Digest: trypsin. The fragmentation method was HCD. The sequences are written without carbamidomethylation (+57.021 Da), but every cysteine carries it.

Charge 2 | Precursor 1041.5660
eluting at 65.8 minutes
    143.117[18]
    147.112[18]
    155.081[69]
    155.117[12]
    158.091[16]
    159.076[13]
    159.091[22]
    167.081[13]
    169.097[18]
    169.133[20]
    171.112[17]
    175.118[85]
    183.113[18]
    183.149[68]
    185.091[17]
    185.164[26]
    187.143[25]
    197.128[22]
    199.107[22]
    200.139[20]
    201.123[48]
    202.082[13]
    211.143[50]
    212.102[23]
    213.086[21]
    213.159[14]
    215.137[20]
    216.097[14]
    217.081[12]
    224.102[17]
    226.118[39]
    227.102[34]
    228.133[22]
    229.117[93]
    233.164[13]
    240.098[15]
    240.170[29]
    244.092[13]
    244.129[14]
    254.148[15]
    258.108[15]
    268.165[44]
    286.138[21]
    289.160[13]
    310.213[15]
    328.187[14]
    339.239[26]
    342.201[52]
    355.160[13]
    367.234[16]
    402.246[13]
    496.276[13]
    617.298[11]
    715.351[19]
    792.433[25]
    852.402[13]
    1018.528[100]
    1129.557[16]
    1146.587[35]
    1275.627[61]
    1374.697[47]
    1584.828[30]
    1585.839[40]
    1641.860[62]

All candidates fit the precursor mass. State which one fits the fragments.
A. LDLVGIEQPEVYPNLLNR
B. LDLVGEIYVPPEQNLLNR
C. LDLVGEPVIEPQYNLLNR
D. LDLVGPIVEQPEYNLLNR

Chosen: D (LDLVGPIVEQPEYNLLNR). How many b and y ions does each candidate match? 7 for A, 7 for B, 9 for C and 12 for D.

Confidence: confident
What each peak is: y1-NH3 = 158.091; y1 = 175.118; a2 = 201.123; b2 = 229.117; internal VGP = 254.148; internal GPI = 268.165; y2 = 289.160; internal PIV = 310.213; internal DLV = 328.187; b3 = 342.201; internal EQP = 355.160; internal LVGP = 367.234; y3 = 402.246; y6 = 792.433; y8 = 1018.528; y9-NH3 = 1129.557; y9 = 1146.587; y10 = 1275.627; y11 = 1374.697; y13 = 1584.828; y13 M+1 = 1585.839; y14 = 1641.860